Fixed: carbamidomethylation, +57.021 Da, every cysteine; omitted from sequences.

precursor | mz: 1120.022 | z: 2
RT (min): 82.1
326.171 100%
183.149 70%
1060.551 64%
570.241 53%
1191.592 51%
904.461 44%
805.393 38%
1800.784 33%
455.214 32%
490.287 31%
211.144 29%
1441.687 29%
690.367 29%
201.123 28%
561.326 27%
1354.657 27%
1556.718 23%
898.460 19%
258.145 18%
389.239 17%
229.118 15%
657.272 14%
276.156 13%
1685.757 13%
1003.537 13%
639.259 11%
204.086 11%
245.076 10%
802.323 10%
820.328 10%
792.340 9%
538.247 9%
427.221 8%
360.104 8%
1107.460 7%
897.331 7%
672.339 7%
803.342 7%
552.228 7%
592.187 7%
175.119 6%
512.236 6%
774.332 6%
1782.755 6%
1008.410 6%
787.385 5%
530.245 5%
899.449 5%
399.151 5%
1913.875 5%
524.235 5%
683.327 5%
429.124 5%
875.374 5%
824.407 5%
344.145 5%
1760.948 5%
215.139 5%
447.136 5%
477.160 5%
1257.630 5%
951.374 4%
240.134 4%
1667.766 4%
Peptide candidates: {"DLPIDEDSYMGVVDEATLEK": "99%"}
Mods: none
Backbone bonds with an ion: 17 of 19
Marked peaks:
b3: 326.171
internal-LP-CO: 183.149
y10: 1060.551
internal-PIDED: 570.241
y11: 1191.592
y8: 904.461
y7: 805.393
y16: 1800.784
internal-PIDE: 455.214
y4: 490.287
internal-LP: 211.144
y13: 1441.687
y6: 690.367
a2: 201.123
y5: 561.326
y12: 1354.657
y14: 1556.718
y2-H2O: 258.145
y3: 389.239
b2: 229.118
internal-PIDEDS: 657.272
y2: 276.156
y15: 1685.757
y9: 1003.537
internal-DE: 245.076
internal-DED: 360.104
y7-H2O: 787.385
y17: 1913.875
b6: 683.327
internal-VDE: 344.145
internal-TL: 215.139
internal-DEDS: 447.136

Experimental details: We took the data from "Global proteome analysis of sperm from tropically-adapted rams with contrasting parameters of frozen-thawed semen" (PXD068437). Derived from Ovis aries. Conditions of this sample: strain: hair sheep. The protease here was trypsin. Spectra from Q Exactive Plus.